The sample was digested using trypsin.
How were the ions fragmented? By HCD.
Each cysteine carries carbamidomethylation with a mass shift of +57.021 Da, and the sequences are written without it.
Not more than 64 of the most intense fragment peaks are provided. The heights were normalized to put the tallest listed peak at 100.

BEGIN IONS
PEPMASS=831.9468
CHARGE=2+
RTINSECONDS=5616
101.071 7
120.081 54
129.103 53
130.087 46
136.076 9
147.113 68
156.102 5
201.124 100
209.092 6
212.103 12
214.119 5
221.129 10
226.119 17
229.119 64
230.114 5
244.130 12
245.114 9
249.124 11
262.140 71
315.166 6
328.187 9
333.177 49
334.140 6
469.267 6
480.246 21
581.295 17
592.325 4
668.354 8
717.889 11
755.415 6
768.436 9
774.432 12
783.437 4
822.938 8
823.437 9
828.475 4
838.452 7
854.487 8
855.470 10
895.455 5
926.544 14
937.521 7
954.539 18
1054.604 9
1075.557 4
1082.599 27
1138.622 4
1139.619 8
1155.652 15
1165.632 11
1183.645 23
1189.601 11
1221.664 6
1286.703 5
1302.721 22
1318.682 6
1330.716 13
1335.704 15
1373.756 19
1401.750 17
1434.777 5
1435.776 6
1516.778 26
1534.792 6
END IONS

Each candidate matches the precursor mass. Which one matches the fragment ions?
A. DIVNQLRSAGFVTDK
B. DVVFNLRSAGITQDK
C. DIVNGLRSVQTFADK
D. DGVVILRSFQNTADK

C, peptide DIVNGLRSVQTFADK. b and y ions that find a matching peak: 12 for A, 5 for B, 23 for C and 7 for D.

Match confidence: 99%
Peaks accounted for:
y(1)+	147.113
y(2)+	262.140
y(3)+	333.177
y(4)+	480.246
y(5)+	581.295
y(8)+	895.455
y(11)+	1221.664
y(12)+	1335.704
y(12)++	668.354
y(13)+	1434.777
y(13)++	717.889
y(14)++	774.432
b(2)+	229.119
b(3)+	328.187
b(7)+	768.436
b(8)+	855.470
b(9)+	954.539
b(10)+	1082.599
b(11)+	1183.645
b(11)++	592.325
b(12)+	1330.716
b(13)+	1401.750
b(14)+	1516.778
y(1)-H2O+	129.103
y(1)-NH3+	130.087
y(2)-H2O+	244.130
y(2)-NH3+	245.114
y(3)-H2O+	315.166
y(12)-NH3+	1318.682
b(11)-H2O+	1165.632
a(2)+	201.124
a(9)+	926.544
a(10)+	1054.604
a(11)+	1155.652
a(12)+	1302.721
a(13)+	1373.756
prec-H2O++	822.938
prec-NH3++	823.437
int(QT-H2O)	212.103
int(VN)	214.119
int(TF-CO)	221.129
int(QT)	230.114
int(TF)	249.124
int(FAD)	334.140
Imm-Q	101.071
Imm-F	120.081
y(13)+ M+1	1435.776